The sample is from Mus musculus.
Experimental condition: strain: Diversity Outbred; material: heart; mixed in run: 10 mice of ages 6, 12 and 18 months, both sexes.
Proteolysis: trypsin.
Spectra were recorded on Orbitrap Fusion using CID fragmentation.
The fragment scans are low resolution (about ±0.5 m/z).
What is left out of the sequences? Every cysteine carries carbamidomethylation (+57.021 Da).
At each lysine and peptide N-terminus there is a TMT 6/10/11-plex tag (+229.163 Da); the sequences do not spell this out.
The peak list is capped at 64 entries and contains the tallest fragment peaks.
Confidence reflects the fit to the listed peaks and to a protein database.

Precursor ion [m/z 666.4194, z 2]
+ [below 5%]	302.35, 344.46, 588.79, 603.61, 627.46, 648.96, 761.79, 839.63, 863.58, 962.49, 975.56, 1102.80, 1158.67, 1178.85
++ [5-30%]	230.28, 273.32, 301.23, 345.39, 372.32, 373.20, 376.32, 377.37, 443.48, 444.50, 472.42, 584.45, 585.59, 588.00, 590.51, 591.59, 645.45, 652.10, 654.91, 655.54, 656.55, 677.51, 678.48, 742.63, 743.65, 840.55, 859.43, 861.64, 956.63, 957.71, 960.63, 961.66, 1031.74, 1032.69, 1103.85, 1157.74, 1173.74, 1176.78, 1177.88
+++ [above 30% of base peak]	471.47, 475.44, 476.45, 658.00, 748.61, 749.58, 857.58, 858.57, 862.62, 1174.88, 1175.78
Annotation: 376.32: y1, 475.44: y2, 590.51: y3, 677.51: y4, 748.61: y5, 861.64: y6, 960.63: y7, 1031.74: y8, 301.23: b1, 372.32: b2, 471.47: b3, 584.45: b4, 655.54: b5, 742.63: b6, 857.58: b7, 956.63: b8, 839.63: b7-H2O, 840.55: b7-NH3, 273.32: a1, 344.46: a2, 443.48: a3, 377.37: y1 13C, 591.59: y3 13C
Sequence: AAVLASDVK
Confidence in the match: firm, 99%
Chemical formula: C54[13C]8H108N12[15N]2O17; Monoisotopic mass: 1330.8226 Da; Explained intensity: 41%; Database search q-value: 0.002; Protein match: Nebulette (Nebl, B7ZCI2); Residues: 260-268; Species: Mus musculus; Peptide ends: one end was not made by the enzyme; Stretches of unproven order: none